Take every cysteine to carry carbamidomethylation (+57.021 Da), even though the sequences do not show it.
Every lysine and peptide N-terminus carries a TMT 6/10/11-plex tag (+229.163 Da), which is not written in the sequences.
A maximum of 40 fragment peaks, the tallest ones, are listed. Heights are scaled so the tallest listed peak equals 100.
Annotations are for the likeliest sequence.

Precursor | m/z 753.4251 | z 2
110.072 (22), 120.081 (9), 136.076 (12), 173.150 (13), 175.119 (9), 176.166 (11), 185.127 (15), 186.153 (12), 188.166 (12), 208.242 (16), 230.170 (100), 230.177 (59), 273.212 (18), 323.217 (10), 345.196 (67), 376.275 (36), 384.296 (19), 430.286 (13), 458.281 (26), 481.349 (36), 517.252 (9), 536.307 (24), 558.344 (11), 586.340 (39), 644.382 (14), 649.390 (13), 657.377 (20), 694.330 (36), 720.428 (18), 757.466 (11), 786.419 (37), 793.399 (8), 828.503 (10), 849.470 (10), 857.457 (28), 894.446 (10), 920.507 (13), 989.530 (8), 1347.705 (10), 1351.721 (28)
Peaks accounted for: 230.170 (intact tag); 345.196 (b1); 586.340 (b3); 786.419 (b5); 376.275 (y1); 857.457 (b6); 458.281 (b2); 536.307 (y2); 657.377 (b4); 720.428 (y4); 185.127 (AL internal); 920.507 (y6); 649.390 (y3); 430.286 (a2); 558.344 (a3); 849.470 (y5)
Top candidate: DLQAEALCK
Match probability: 99%
Molecular formula: C59[13C]8H114N14[15N]2O20S
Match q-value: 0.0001
Organism: Homo sapiens
Measured neutral mass: 1504.836 Da
Residues the ladder does not order: none

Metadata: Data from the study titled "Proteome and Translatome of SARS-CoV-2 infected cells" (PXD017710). Sample organism: Homo sapiens. Sample conditions: run type: fraction series; material: cells; fraction: 3. Digestion was done with trypsin. Fragmentation by HCD; spectra measured on Q Exactive HF.